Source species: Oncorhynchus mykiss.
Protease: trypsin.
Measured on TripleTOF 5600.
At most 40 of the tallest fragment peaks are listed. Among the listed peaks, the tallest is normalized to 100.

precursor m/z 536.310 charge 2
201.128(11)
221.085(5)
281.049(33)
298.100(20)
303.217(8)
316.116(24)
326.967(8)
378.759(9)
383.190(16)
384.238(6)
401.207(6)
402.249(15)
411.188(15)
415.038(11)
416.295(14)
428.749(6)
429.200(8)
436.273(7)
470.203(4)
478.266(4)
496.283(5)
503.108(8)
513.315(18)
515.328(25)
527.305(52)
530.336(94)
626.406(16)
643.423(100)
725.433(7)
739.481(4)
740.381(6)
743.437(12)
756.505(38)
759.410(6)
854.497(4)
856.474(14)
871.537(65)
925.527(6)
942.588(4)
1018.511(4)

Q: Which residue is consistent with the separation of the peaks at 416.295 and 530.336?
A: Between the peaks lies a gap of 114.041, matching asparagine (N), for which the residue mass is 114.043.

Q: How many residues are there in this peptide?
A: 9 residues long.

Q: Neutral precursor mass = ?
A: 1070.605 Da, the result of (m/z minus 1.00728) times 2.

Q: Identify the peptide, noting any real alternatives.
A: EADLINLRK
Estimated probability: 99%

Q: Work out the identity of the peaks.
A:
- b3-H2O, 298.10
- y2, 303.22
- b3, 316.12
- y6²⁺, 378.76
- internal-NLR, 384.24
- a4, 401.21
- b4-H2O, 411.19
- y3, 416.30
- b4, 429.20
- y7²⁺, 436.27
- y4-NH3, 513.32
- parent-H2O²⁺, 527.31
- y4, 530.34
- y5-NH3, 626.41
- y5, 643.42
- y6-NH3, 739.48
- y6, 756.51
- y7-NH3, 854.50
- y7, 871.54
- b8, 925.53
- y8, 942.59

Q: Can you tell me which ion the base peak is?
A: The annotation at m/z 643.423 is y5, which stands for the last 5 residues (INLRK), charge 1+.

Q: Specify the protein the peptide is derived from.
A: transketolase (LOC110531297, A0A8K9UFN5), residues 131 to 139; number of other genes with the same peptide: 9.

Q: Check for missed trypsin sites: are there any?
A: Yes, 1: after R8.

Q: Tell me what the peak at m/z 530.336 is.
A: That peak, m/z 530.336, is y4: the last 4 residues (NLRK), charge 1+.